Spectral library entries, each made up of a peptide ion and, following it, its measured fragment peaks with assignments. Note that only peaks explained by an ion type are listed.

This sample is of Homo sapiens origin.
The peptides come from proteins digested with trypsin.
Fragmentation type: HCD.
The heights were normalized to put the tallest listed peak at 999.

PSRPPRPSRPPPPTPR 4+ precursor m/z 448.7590
```text
picco 112.0872 int. 89 R-NH3 immonium
picco 175.1195 int. 162 y1
picco 255.1453 int. 160 y2-NH3
picco 272.1721 int. 46 y2
picco 284.1669 int. 82 y5 2+
picco 332.6943 int. 108 y6 2+
picco 341.1941 int. 169 b3
picco 344.5356 int. 163 b9 3+
picco 346.2054 int. 223 b6 2+
picco 381.2192 int. 198 y7 2+
picco 409.2344 int. 93 b11 3+
picco 438.2538 int. 202 b4
picco 441.5872 int. 81 b12 3+
picco 441.9203 int. 83 b12 3+ isotope
picco 444.2548 int. 376 prec-H2O 4+
picco 444.5039 int. 888 prec-NH3 4+
picco 444.7536 int. 999 prec-NH3 4+ isotope
picco 452.2645 int. 85 y12 3+
picco 470.2737 int. 518 y4
picco 484.6142 int. 249 y13 3+
picco 484.9474 int. 347 y13 3+ isotope
picco 493.7873 int. 107 y9-H2O 2+
picco 507.6233 int. 241 b14 3+
picco 507.7857 int. 790 b9-NH3 2+
picco 516.2975 int. 130 b9 2+
picco 551.3160 int. 370 y10 2+
picco 556.3144 int. 69 b10-NH3 2+
picco 565.6589 int. 142 y15 3+
picco 567.3248 int. 286 y5
picco 761.4286 int. 206 y7
```
Confidence: secure

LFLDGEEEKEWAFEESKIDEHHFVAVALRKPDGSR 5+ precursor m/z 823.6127
```text
picco 120.0806 int. 204 F immonium
picco 159.0916 int. 114 W immonium
picco 175.1191 int. 63 y1
picco 233.1647 int. 999 a2
picco 261.1594 int. 531 b2
picco 319.1720 int. 304 y3
picco 518.2955 int. 61 y14 3+
picco 585.3434 int. 65 y11 2+
picco 634.8745 int. 175 y12 2+
picco 683.0336 int. 63 y18 3+
picco 708.4077 int. 291 y13 2+
picco 725.7355 int. 74 y19 3+
picco 754.7394 int. 133 y20 3+
picco 776.9398 int. 199 y14 2+
picco 797.7604 int. 77 y21 3+
picco 840.7709 int. 83 y22 3+
picco 845.4686 int. 108 y15 2+
picco 889.7899 int. 170 y23 3+
picco 909.9869 int. 110 y16 2+
picco 913.4773 int. 109 y24 3+
picco 913.8054 int. 258 y24 3+ isotope
picco 967.5011 int. 226 y17 2+
picco 975.4918 int. 104 y25 3+
picco 1024.0448 int. 230 y18 2+
picco 1104.2271 int. 80 y28 3+
picco 1131.6151 int. 77 y20 2+
picco 1196.1332 int. 56 y21 2+
```
Confidence: secure

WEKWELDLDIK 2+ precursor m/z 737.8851
```text
picco 129.1029 int. 955 y1-H2O
picco 130.0869 int. 310 y1-NH3
picco 147.1134 int. 445 y1
picco 159.0923 int. 346 W immonium
picco 201.1241 int. 82 int(LD-CO)
picco 229.1190 int. 92 int(LD)
picco 242.1869 int. 157 y2-H2O
picco 260.1978 int. 999 y2
picco 288.1350 int. 144 a2
picco 316.1304 int. 450 b2
picco 344.1470 int. 122 int(DLD)
picco 375.2252 int. 183 y3
picco 426.2127 int. 59 b3-H2O
picco 427.1992 int. 171 b3-NH3
picco 444.2254 int. 136 b3
picco 457.2310 int. 180 int(LDLD)
picco 488.3101 int. 354 y4
picco 544.2421 int. 109 int(WELD)
picco 557.3128 int. 63 int(KWEL)
picco 580.3254 int. 182 y9 2+
picco 603.3367 int. 200 y5
picco 612.2964 int. 72 b4-H2O
picco 613.2838 int. 60 b4-NH3
picco 630.3063 int. 235 b4
picco 716.4227 int. 314 y6
picco 742.3226 int. 53 b5-NH3
picco 759.3508 int. 76 b5
picco 827.4512 int. 97 y7-H2O
picco 845.4642 int. 457 y7
picco 872.4388 int. 77 b6
picco 987.4613 int. 77 b7
picco 1013.5402 int. 104 y8-H2O
picco 1031.5453 int. 839 y8
picco 1159.6428 int. 254 y9
picco 1215.5739 int. 136 b9
picco 1288.6841 int. 70 y10
```
Confidence: secure

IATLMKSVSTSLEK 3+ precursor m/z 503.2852
```text
picco 129.1026 int. 999 y1-H2O
picco 130.0866 int. 220 y1-NH3
picco 147.1131 int. 278 y1
picco 157.1339 int. 890 a2
picco 159.1131 int. 89 int(SV-CO)
picco 173.0926 int. 67 int(AT)
picco 173.1289 int. 77 int(SL-CO)
picco 185.1290 int. 508 b2
picco 187.1080 int. 41 int(SV)
picco 187.1445 int. 569 int(TL-CO)
picco 189.0876 int. 25 int(ST)
picco 197.1288 int. 76 int(TL-H2O)
picco 201.1234 int. 45 int(SL)
picco 215.1395 int. 371 int(TL)
picco 243.1344 int. 35 int(LE)
picco 258.1456 int. 232 y2-H2O
picco 260.1434 int. 283 int(MK)
picco 268.1660 int. 460 b3-H2O
picco 276.1559 int. 152 y2
picco 286.1769 int. 99 b3
picco 346.1809 int. 45 int(TLM)
picco 389.2434 int. 97 y3
picco 476.2725 int. 189 y4
picco 489.7790 int. 51 y9 2+
picco 577.3186 int. 167 y5
picco 646.3412 int. 42 y6-H2O
picco 662.3652 int. 82 y12 2+
picco 664.3522 int. 485 y6
picco 688.8771 int. 96 y13-H2O 2+
picco 697.8850 int. 59 y13 2+
picco 698.3854 int. 63 y13 2+ isotope
picco 763.4231 int. 180 y7
picco 832.4441 int. 94 y8-H2O
picco 850.4537 int. 740 y8
picco 978.5488 int. 289 y9
picco 1109.5942 int. 138 y10
```
Confidence: secure

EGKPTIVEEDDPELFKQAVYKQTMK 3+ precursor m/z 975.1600
```text
picco 120.0812 int. 56 F immonium
picco 129.1025 int. 999 y1-H2O
picco 147.1127 int. 21 y1
picco 186.1239 int. 143 int(GK)
picco 199.1087 int. 17 int(PT)
picco 227.1032 int. 18 int(PE)
picco 278.1529 int. 22 y2
picco 294.1820 int. 17 int(PTI-H2O)
picco 297.1559 int. 150 b3-H2O
picco 312.1914 int. 59 int(PTI)
picco 315.1660 int. 116 b3
picco 379.2005 int. 20 y3
picco 489.2470 int. 16 y4-H2O
picco 495.2581 int. 22 b5-H2O
picco 507.2597 int. 65 y4
picco 548.7946 int. 23 y9 2+
picco 608.3416 int. 56 b6-H2O
picco 626.3511 int. 51 b6
picco 686.3756 int. 18 y11 2+
picco 707.4113 int. 26 b7-H2O
picco 725.4186 int. 28 b7
picco 798.4175 int. 74 y6
picco 855.9673 int. 467 y14 2+
picco 870.4438 int. 50 y22 3+
picco 897.4886 int. 60 y7
picco 913.1431 int. 29 y23 3+
picco 913.4772 int. 118 y15 2+
picco 968.5222 int. 30 y8
picco 969.1605 int. 503 prec-H2O 3+
picco 978.4888 int. 20 b17 2+
picco 1013.9984 int. 17 b18 2+
picco 1035.5094 int. 72 y17 2+
picco 1096.5798 int. 76 y9
picco 1098.5375 int. 18 b10
picco 1100.0358 int. 90 y18 2+
picco 1149.5726 int. 245 y19 2+
picco 1195.5439 int. 70 b11-H2O
picco 1213.5560 int. 132 b11
picco 1256.6268 int. 26 y21 2+
picco 1296.1531 int. 23 y22-H2O 2+
picco 1296.6582 int. 61 y22-NH3 2+
picco 1305.1642 int. 516 y22 2+
picco 1710.9098 int. 22 y14
```
Confidence: secure